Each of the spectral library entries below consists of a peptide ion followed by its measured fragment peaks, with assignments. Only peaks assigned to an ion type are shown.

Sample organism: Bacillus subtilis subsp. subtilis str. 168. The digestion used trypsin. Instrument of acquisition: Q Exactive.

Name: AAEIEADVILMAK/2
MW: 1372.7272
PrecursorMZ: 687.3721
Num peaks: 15
102.055 20 imm. E
115.087 51 a2
129.102 6 y1-H2O
143.081 100 b2
147.113 17 y1
201.087 18 int. AE
215.139 20 int. EI-CO
218.151 14 y2
243.134 8 int. EI
272.124 61 b3
349.189 12 y3
462.277 17 y4
860.491 24 y8
989.534 29 y9
1102.618 12 y10
Conf.: 0.99

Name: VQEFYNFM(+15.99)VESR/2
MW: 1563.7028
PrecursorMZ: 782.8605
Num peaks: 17
101.072 27 imm. Q
102.056 12 imm. E
120.082 32 imm. F
136.076 33 imm. Y
175.119 45 y1
200.140 20 a2
211.108 33 b2-NH3
228.134 100 b2
262.151 12 y2
357.177 19 b3
834.406 13 y7-CH4SO
898.404 18 y7
997.470 34 y8-CH4SO
1061.466 23 y8
1144.543 15 y9-CH4SO
1208.551 8 y9
1273.583 32 y10-CH4SO
Conf.: 0.99